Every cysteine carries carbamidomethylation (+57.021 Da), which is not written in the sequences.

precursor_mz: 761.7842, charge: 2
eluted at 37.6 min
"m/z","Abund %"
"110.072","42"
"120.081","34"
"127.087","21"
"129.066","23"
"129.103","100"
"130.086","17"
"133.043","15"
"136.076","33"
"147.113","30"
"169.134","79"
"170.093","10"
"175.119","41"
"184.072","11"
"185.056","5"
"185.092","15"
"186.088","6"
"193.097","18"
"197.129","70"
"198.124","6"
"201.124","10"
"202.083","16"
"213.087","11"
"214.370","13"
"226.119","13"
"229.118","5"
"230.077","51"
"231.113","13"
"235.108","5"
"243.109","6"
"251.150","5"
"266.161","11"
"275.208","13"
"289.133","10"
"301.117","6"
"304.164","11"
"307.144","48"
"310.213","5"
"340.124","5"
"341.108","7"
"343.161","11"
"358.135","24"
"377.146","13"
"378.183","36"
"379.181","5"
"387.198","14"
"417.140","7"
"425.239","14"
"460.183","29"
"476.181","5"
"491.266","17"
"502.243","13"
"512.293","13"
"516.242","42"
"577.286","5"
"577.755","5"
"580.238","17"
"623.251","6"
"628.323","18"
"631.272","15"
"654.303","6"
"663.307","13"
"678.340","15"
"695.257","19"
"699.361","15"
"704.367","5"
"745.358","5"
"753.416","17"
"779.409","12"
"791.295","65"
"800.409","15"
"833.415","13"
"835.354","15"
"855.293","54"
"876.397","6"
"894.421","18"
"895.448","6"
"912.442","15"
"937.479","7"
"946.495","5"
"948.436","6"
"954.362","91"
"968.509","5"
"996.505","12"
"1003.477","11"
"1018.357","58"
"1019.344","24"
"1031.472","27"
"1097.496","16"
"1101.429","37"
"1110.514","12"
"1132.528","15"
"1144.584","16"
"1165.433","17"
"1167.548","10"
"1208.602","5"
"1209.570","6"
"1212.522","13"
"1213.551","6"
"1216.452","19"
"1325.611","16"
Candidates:
1. GANDFYCDEM[Oxidation]ER	0.99
Mods: oxidation on M10 | Molecular formula: C61H87N17O25S2 | Monoisotopic mass: 1521.5500 Da | Explained intensity: 34% | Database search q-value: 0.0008 | Protein: T-complex protein 1 subunit alpha (DPMN_102628, A0A9D4LJC9)
Identified fragments:
| m/z | ion |
|---|---|
| 175.119 | y1 |
| 304.164 | y2 |
| 580.238 | y4 |
| 695.257 | y5 |
| 855.293 | y6 |
| 1018.357 | y7 |
| 1165.433 | y8 |
| 129.066 | b2 |
| 243.109 | b3 |
| 358.135 | b4 |
| 387.198 | y3-CH4SO |
| 516.242 | y4-CH4SO |
| 631.272 | y5-CH4SO |
| 791.295 | y6-CH4SO |
| 954.362 | y7-CH4SO |
| 1101.429 | y8-CH4SO |
| 1216.452 | y9-CH4SO |
| 340.124 | b4-H2O |
| 341.108 | b4-NH3 |
| 120.081 | immonium F |
| 133.043 | immonium C(cam) |
| 136.076 | immonium Y |

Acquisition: This sample is of Dreissena polymorpha origin. Digest: trypsin. What were the spectra measured on? Q Exactive.